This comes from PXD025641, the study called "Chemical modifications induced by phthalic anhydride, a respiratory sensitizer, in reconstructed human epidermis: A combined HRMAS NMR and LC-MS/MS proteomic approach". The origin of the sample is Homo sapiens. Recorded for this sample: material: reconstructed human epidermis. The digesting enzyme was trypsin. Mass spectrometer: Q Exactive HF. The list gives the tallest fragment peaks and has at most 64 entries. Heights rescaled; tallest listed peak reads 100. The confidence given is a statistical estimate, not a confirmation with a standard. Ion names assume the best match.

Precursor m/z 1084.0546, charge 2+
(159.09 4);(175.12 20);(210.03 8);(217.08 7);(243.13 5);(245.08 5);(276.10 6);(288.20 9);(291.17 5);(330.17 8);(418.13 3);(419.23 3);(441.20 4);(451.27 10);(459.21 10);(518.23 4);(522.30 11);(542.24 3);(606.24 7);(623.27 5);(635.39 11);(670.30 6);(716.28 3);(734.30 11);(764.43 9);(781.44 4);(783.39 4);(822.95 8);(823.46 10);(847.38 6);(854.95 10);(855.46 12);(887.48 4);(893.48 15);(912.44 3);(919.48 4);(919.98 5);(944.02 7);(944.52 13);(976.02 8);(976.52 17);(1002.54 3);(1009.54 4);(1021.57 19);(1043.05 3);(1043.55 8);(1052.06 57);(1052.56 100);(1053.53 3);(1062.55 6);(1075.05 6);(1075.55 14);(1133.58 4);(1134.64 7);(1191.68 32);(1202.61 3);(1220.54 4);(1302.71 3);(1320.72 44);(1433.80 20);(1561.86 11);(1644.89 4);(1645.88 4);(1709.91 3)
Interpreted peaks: prec-CH4SO++ 13C at 1052.56; prec-CH4SO++ at 1052.06; y11 at 1320.72; y10 at 1191.68; y1 at 175.12; y12 at 1433.80; y8 at 1021.57; y16++ 13C at 976.52; y7 at 893.48; prec-NH3++ at 1075.55; y16-CH4SO++ 13C at 944.52; y14++ 13C at 855.46; y4 at 522.30; b6 at 734.30; y5 at 635.39; y13 at 1561.86; y3 at 451.27; y14++ at 854.95; b4 at 459.21; y14-CH4SO++ 13C at 823.46; y6 at 764.43; y2 at 288.20; y16++ at 976.02; y14-CH4SO++ at 822.95; b3 at 330.17; y16-CH4SO++ at 944.02; y9 at 1134.64; b5 at 606.24; b2 at 217.08; b7 at 847.38; b6-CH4SO at 670.30; prec-H2O++ at 1075.05; internal-M[Oxidation]Q at 276.10; internal-LE at 243.13; y15++ 13C at 919.98; y14-CH4SO 13C at 1645.88; b4-H2O at 441.20; y15-CH4SO++ at 887.48; y15++ at 919.48; b7-CH4SO at 783.39; y13++ at 781.44; internal-LEM[Oxidation]Q at 518.23; y14-CH4SO at 1644.89; y11-H2O at 1302.71; b5-CH4SO at 542.24; b8-CH4SO at 912.44
Peptide call: TDLEM[Oxidation]QIEGLKEELAYLR (prob. 0.99)
Modifications: oxidation on M5; Bond coverage: 16 of 17; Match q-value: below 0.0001; From protein: Keratin, type I cytoskeletal 16 (KRT16, P08779); Residues: 235-252; Observed mass: 2166.095 Da; Order not shown by the fragments: T1-D2